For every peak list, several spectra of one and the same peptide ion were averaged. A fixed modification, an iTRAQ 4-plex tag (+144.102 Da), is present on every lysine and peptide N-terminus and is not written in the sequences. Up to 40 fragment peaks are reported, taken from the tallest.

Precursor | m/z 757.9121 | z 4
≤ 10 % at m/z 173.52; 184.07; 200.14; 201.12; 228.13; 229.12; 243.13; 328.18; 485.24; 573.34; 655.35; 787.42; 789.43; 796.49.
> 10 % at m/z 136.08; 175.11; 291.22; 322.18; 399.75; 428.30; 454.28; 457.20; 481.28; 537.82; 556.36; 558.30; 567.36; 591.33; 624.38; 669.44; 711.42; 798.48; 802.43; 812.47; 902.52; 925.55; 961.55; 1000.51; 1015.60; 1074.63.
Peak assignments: y1 291.22, y2 454.28, y3 567.36, y4 624.38, y5 711.42, y6 812.47, y7 925.55, b3 428.30, b4 556.36, b5 669.44, b6 798.48, b7 961.55, b8 1074.63, internal NI-CO 200.14, internal ID-CO 201.12, internal NI 228.13, internal ID 229.12, internal LE 243.13, internal NIDN 457.20, imm. Y 136.08
Best match: LVAQLEYIASGMNIDNNIITSGIYK
Reliability: very strong, 99%
Calculated monoisotopic mass: 3027.6194 Da; Matched intensity: 73%; Bonds covered: 13 of 24

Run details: Species sampled: Plasmodium falciparum. Fragmentation: HCD.